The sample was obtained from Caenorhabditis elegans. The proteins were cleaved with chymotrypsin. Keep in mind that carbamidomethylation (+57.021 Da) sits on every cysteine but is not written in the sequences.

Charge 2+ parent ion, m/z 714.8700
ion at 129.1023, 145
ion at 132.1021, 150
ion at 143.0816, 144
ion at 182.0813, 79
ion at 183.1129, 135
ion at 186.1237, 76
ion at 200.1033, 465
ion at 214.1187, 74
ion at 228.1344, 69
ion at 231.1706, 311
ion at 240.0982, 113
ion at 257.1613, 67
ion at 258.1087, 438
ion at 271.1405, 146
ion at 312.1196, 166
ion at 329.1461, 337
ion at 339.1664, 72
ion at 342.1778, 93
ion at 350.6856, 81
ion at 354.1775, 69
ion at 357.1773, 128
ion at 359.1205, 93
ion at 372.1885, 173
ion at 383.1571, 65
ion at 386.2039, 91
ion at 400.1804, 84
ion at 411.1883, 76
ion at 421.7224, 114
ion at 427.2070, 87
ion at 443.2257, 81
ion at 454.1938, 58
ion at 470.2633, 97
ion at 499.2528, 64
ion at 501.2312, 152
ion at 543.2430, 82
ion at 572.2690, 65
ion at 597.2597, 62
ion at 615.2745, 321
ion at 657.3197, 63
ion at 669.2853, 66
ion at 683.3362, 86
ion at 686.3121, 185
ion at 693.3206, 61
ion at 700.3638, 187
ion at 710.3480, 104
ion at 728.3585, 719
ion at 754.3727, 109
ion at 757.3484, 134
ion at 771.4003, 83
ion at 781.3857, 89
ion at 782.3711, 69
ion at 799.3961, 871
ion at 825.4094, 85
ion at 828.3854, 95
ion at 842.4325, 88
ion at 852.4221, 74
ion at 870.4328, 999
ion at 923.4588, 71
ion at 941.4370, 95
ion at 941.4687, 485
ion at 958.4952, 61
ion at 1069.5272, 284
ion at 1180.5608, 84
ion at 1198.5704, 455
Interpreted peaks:
132.1021,y1+
143.0816,int AA
186.1237,int GK
200.1033,int AQ
214.1187,int AAA
228.1344,int NI
231.1706,y2+
240.0982,int QE-H2O
257.1613,b3+
258.1087,int QE
271.1405,int AAQ
329.1461,int AQE
339.1664,int ENI-H2O
342.1778,int AAAQ
354.1775,b4-H2O+
357.1773,int ENI
359.1205,int DEN
372.1885,b4+
400.1804,int AAQE
427.2070,b9-NH3++
470.2633,y4-H2O+
501.2312,b5+
597.2597,b6-H2O+
615.2745,b6+
700.3638,a7+
710.3480,b7-H2O+
728.3585,b7+
771.4003,a8+
781.3857,b8-H2O+
782.3711,b8-NH3+
799.3961,b8+
842.4325,a9+
852.4221,b9-H2O+
870.4328,b9+
923.4588,b10-H2O+
941.4687,b10+
1069.5272,b11+
1180.5608,b12-H2O+
1198.5704,b12+
Proposed peptide: AGKDENIAAAQEVL (confidence 0.99)
Mods: none
Molecular formula: C60H101N17O23
Monoisotopic mass: 1427.7256 Da
Matched intensity: 78%
Bonds covered: 11 of 13
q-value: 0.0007
Neutral mass: 1427.725 Da
Order not fixed by the main ion series: A1-K3